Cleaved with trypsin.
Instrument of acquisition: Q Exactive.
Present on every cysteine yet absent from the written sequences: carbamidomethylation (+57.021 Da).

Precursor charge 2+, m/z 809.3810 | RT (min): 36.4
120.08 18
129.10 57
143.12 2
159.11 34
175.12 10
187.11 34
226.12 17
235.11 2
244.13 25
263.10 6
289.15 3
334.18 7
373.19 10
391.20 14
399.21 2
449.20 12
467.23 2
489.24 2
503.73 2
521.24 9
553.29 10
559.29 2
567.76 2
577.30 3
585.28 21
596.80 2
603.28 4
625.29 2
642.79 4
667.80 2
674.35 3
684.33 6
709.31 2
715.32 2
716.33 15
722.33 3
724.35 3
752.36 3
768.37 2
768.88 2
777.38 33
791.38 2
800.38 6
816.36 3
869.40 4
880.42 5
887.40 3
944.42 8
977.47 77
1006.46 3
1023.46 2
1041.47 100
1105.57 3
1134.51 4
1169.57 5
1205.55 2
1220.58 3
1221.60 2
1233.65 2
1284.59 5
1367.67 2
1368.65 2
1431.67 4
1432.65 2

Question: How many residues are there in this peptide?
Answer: 14 residues.

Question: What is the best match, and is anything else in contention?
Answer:
1. SVFDKPGATM[Oxidation]TYER [confident]

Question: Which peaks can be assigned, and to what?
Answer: {"imm. F": 120.08, "a2": 159.11, "y1": 175.12, "b2": 187.11, "int(PGA)": 226.12, "int(FD-CO)": 235.11, "int(DK)": 244.13, "int(FD)": 263.10, "b3": 334.18, "int(FDK)": 391.20, "b4": 449.20, "y3": 467.23, "y9-CH4SO^2+": 489.24, "y9^2+": 521.24, "y10-CH4SO^2+": 553.29, "b5-H2O": 559.29, "b11-NH3^2+": 567.76, "b5": 577.30, "y10^2+": 585.28, "y11^2+": 642.79, "b6": 674.35, "y12-CH4SO^2+": 684.33, "y12^2+": 716.33, "y6-CH4SO": 752.36, "p-CH4SO^2+": 777.38, "p-H2O^2+": 800.38, "y6": 816.36, "y8-CH4SO": 880.42, "y7": 887.40, "y8": 944.42, "y9-CH4SO": 977.47, "y9-H2O": 1023.46, "y9": 1041.47, "y10-CH4SO": 1105.57, "b11-NH3": 1134.51, "y10": 1169.57, "y11-CH4SO": 1220.58, "y11": 1284.59, "y12-CH4SO": 1367.67}